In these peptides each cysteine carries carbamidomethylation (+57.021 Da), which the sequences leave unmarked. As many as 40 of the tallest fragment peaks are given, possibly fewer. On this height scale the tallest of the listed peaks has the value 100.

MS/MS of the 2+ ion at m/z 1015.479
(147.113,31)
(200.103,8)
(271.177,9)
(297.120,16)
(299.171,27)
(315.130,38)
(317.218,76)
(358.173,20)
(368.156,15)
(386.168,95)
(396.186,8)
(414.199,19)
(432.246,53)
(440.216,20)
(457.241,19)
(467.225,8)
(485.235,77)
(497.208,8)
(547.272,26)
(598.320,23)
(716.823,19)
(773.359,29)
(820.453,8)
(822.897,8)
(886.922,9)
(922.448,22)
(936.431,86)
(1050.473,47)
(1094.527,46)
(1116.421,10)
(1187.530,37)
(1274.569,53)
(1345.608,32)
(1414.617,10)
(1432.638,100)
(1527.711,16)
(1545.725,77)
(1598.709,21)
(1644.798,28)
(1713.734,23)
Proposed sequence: ADAGAVISASHNPYEDN[+0.9840]GIK (high)
Monoisotopic mass: 2028.9389 Da
Bond coverage: 15 of 19
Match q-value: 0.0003
Taxon: Myxococcus xanthus
Residues the ladder does not order: A1-D2, P13-E15, G18-I19
Annotation: 1432.638 (y13), 386.168 (b5), 936.431 (y8), 485.235 (b6), 1545.725 (y14), 317.218 (y3), 1274.569 (y11), 432.246 (y4), 1050.473 (y9), 1094.527 (b12), 315.130 (b4), 1187.530 (y10), 1345.608 (y12), 147.113 (y1), 773.359 (y14²⁺), 1644.798 (y15), 299.171 (int. AGAV), 547.272 (y5), 1713.734 (b17), 598.320 (b7), 922.448 (y18²⁺), 1598.709 (b16), 358.173 (a5), 457.241 (a6), 716.823 (y13²⁺), 297.120 (b4-H2O), 1527.711 (y14-H2O), 368.156 (b5-H2O), 1414.617 (y13-H2O), 886.922 (y17²⁺), 200.103 (int. AGA), 822.897 (y15²⁺), 467.225 (b6-H2O)

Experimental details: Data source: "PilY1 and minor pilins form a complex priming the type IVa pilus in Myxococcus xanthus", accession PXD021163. Species of origin: Myxococcus xanthus DK 1622. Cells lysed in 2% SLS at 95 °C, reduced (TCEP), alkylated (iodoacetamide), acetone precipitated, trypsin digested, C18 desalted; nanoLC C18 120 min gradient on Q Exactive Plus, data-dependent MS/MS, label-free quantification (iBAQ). The sample was digested using trypsin.